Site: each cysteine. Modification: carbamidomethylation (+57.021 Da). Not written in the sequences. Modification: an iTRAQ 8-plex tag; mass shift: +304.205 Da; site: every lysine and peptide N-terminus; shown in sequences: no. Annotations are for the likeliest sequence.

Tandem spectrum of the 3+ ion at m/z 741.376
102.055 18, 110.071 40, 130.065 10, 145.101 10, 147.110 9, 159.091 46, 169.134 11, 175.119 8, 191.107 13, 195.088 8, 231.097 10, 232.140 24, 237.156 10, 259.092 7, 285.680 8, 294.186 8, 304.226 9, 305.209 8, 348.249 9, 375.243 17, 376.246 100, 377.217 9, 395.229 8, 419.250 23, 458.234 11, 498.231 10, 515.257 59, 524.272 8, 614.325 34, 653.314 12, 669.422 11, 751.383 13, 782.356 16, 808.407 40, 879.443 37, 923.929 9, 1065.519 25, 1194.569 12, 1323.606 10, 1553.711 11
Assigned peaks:
175.12 → y1
232.14 → y2
458.23 → y4
515.26 → y5
614.33 → y6
751.38 → y7
808.41 → y8
879.44 → y9
1065.52 → y10
1194.57 → y11
1323.61 → y12
1553.71 → y14
923.93 → y17 2+
376.25 → b1
669.42 → b4
498.23 → y5-NH3
195.09 → GH internal
231.10 → TE internal
259.09 → EE internal
395.23 → PPVT internal
524.27 → PPVTE internal
653.31 → PPVTEE internal
102.06 → Imm-E
110.07 → Imm-H
159.09 → Imm-W
Best candidate: APPVTEEEWAGHVGPEGR (high)
Modifications: only the fixed ones
Share of listed intensity explained: 77%
Observed mass: 2221.106 Da
Order not fixed by the main ion series: P2-V4, T5-E6, P15-E16

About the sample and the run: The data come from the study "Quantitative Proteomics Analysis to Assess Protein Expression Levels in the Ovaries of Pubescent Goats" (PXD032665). In terms of species, the sample is from Capra hircus. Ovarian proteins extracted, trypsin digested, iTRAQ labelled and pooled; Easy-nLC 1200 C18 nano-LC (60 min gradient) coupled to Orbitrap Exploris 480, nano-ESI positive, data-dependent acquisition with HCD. Sample details: strain: Anhui white goat; material: ovary; itraq mix: prepubertal and pubertal ovaries. The digesting enzyme was trypsin.